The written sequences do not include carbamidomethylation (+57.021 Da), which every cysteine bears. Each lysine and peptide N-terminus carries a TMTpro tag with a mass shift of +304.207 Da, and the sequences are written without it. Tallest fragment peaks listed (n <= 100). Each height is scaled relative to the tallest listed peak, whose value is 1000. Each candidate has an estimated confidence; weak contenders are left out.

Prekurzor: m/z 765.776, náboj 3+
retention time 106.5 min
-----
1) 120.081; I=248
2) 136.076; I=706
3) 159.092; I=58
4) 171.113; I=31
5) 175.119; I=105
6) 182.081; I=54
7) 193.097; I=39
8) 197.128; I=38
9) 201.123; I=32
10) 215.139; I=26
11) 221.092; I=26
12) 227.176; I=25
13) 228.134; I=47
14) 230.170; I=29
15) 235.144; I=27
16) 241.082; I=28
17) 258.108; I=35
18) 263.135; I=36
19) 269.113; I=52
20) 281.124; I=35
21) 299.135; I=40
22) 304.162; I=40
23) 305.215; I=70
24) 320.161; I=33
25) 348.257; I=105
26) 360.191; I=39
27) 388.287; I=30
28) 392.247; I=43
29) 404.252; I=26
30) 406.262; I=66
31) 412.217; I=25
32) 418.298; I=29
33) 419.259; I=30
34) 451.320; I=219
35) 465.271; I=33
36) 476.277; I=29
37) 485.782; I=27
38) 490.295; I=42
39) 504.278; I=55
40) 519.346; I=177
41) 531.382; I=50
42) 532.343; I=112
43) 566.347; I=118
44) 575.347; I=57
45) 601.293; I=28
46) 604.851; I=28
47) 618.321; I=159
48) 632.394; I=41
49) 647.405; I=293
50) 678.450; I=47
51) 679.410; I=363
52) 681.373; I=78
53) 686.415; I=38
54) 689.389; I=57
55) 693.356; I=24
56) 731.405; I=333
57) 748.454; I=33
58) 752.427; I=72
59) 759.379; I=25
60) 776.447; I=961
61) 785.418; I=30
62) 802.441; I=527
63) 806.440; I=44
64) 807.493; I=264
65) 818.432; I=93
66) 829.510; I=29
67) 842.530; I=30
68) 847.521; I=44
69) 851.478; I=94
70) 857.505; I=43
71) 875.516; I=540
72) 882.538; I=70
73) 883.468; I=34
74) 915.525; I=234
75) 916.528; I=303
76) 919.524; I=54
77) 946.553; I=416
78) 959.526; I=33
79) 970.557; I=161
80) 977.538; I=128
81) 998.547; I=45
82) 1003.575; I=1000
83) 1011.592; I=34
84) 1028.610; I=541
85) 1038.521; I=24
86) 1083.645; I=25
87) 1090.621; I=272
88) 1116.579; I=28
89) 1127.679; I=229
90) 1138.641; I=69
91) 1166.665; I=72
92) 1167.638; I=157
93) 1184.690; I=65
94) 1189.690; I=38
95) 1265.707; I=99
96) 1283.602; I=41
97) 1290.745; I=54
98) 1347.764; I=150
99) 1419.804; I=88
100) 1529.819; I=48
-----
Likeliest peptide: LLFEYLTLFGIDDK (confident)
Modified residues: only the fixed ones; Matched intensity: 27%; Bonds covered: 12 of 13; Neutral mass: 2294.306 Da
Explained peaks: 776.447 = y4-H2O, 136.076 = imm. Y, 807.493 = b4, 120.081 = imm. F, 451.320 = y1, 970.557 = b5, 566.347 = y2, 851.478 = y5, 681.373 = y3, 305.215 = tag ion, 1184.690 = b7, 531.382 = b2, 678.450 = b3, 998.547 = y6, 418.298 = b1, 1083.645 = b6

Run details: Taxon: Rattus norvegicus. Conditions of this sample: material: hippocampus; time: aged (70 weeks old at start); tmt mix: ethanol gavage and water gavage rats; fraction: 23. The enzyme used for digestion was trypsin. Recorded on Q Exactive HF.